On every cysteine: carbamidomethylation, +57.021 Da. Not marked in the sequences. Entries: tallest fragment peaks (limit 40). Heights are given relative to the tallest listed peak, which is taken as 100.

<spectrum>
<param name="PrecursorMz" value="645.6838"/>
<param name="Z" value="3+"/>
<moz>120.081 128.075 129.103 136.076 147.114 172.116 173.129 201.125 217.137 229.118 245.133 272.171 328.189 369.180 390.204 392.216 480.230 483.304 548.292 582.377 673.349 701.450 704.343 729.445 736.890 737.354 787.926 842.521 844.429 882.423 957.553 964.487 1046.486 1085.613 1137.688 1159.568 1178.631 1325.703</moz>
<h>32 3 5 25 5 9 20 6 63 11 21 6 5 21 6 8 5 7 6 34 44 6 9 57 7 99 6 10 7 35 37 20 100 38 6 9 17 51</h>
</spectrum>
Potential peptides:
1. LRGGVVFLDQLPM(+15.99)TSTGK: high, 99%
Modifications: oxidation on M13; Theoretical neutral mass: 1934.0295 Da; Protein: Luciferin 4-monooxygenase-like (LOC113493425, A0A7E5VFZ4); Protein positions: 501-518; Taxon: Trichoplusia ni; Measured neutral mass: 1934.030 Da
Matched peaks:
y7	737.354
b7	729.445
y7-CH4SO	673.349
b10	1085.613
b9	957.553
b6	582.377
imm F	120.081
y7 2+	369.180
int. LD	229.118
b8	842.521
y4	392.216
b5	483.304
int. LD-CO	201.125
a7	701.450
y1	147.114
y1-H2O	129.103

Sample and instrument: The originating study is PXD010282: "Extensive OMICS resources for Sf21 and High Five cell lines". The study covers Spodoptera frugiperda and Trichoplusia ni. Sample conditions: strain: High Five; material: cells; extract: tryptic peptides, high pH reversed-phase prefractionated; method: MaxQuant Andromeda peak list, HCD FTMS. Cleaved with trypsin. Fragment peaks have been charge-reduced to 1+ wherever their charge could be determined.